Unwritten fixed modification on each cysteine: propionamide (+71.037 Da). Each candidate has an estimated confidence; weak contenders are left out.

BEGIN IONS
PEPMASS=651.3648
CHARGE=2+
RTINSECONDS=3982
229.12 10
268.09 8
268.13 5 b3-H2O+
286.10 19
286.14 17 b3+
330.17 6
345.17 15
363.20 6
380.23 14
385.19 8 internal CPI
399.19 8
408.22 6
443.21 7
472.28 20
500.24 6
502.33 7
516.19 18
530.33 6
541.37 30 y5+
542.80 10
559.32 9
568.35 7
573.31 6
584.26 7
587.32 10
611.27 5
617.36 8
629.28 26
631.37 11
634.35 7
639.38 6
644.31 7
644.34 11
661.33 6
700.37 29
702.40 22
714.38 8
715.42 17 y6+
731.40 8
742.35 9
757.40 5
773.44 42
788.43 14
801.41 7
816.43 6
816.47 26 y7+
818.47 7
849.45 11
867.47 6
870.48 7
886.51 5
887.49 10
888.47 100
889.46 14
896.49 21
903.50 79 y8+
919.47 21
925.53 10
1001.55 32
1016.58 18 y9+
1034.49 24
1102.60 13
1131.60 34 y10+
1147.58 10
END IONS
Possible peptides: {"GLDLSTCPIALK": 0.99}
Mods: only the fixed ones
Elemental formula: C57H100N14O18S
Theoretical neutral mass: 1300.7061 Da
Mass error: +6.9 ppm
Protein match: Telomerase protein component 1 (TEP1, Q99973)
Location: 165-176
Measured neutral mass: 1300.715 Da
Residues the ladder does not order: G1-L2, P8-K12

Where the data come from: Sample species: Homo sapiens. The sample: material: cerebral cortex; clinical group: Alzheimer disease; extract: sarkosyl-insoluble fraction. Peptides were produced with trypsin as the protease. Spectrometer: timsTOF Pro.